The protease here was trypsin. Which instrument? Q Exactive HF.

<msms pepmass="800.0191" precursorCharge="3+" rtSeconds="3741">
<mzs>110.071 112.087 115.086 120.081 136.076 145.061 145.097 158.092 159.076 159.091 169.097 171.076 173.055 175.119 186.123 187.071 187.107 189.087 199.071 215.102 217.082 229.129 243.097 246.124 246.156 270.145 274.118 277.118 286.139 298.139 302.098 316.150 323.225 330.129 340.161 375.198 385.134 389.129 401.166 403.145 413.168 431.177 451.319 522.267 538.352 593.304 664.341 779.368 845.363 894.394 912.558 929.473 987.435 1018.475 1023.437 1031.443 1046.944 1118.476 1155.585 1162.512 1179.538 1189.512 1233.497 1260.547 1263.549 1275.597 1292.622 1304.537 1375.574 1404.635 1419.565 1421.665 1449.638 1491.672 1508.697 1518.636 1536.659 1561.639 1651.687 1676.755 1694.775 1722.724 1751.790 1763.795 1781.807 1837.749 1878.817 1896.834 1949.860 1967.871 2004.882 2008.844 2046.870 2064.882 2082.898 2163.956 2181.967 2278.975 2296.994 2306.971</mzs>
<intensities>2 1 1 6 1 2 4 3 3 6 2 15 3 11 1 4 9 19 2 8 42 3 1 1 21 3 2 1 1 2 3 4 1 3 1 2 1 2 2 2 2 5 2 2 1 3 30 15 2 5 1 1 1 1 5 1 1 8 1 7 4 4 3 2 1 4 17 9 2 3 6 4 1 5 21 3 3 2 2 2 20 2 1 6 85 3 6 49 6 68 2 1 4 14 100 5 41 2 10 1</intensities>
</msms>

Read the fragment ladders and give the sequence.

Neutral mass 2397.035 Da (precursor m/z 800.0191, 3+).

y ions, from the C-terminus, starting at water plus a proton (19.018):
y1 175.119: +156.101 = R
y2 246.156: +71.037 = A
y3 375.198: +129.042 = E
y4 522.267: +147.069 = F
y5 593.304: +71.037 = A
y6 664.341: +71.037 = A
y7 779.368: +115.027 = D
y8 894.394: +115.026 = D
y9 1023.437: +129.043 = E
y10 1179.538: +156.101 = R
y11 1292.622: +113.084 = L/I
y12 1421.665: +129.043 = E
y13 1508.697: +87.032 = S
y14 1694.775: +186.078 = W
y15 1781.807: +87.032 = S
y16 1896.834: +115.027 = D
y17 1967.871: +71.037 = A
y18 2082.898: +115.027 = D
y19 2181.967: +99.069 = V
y20 2296.994: +115.027 = D
From the end of the y ladder to the whole peptide (MH+): 101.05 = T

b ions in order from the N-terminus, measured from a proton (1.007):
b2 217.082: +216.075 = possibly D + T, or E + S
b3 316.150: +99.068 = V
b4 431.177: +115.027 = D

Match = TDVDADSWSEIREDDAAFEAR, mass (calc.) = 2397.036 Da. Telling L from I takes more than these masses.

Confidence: 99%
Marked peaks:
112.087: imm R-NH3
120.081: imm F
158.092: y1-NH3+
159.076: int. DA-CO
159.091: imm W
175.119: y1+
187.071: int. DA
187.107: int. DV-CO
189.087: a2+
199.071: b2-H2O+
215.102: int. DV
217.082: b2+
229.129: y2-NH3+
246.124: int. SW-CO
246.156: y2+
274.118: int. SW
277.118: int. FE
286.139: int. VDA
298.139: b3-H2O+
302.098: int. DAD
316.150: b3+
330.129: int. DVD
375.198: y3+
389.129: int. DADS
401.166: int. DVDA
413.168: b4-H2O+
431.177: b4+
522.267: y4+
593.304: y5+
664.341: y6+
779.368: y7+
894.394: y8+
1023.437: y9+
1162.512: y10-NH3+
1179.538: y10+
1275.597: y11-NH3+
1292.622: y11+
1404.635: y12-NH3+
1421.665: y12+
1491.672: y13-NH3+
1508.697: y13+
1676.755: y14-H2O+
1694.775: y14+
1763.795: y15-H2O+
1781.807: y15+
1878.817: y16-H2O+
1896.834: y16+
1949.860: y17-H2O+
1967.871: y17+
2064.882: y18-H2O+
2082.898: y18+
2163.956: y19-H2O+
2181.967: y19+
2278.975: y20-H2O+
2296.994: y20+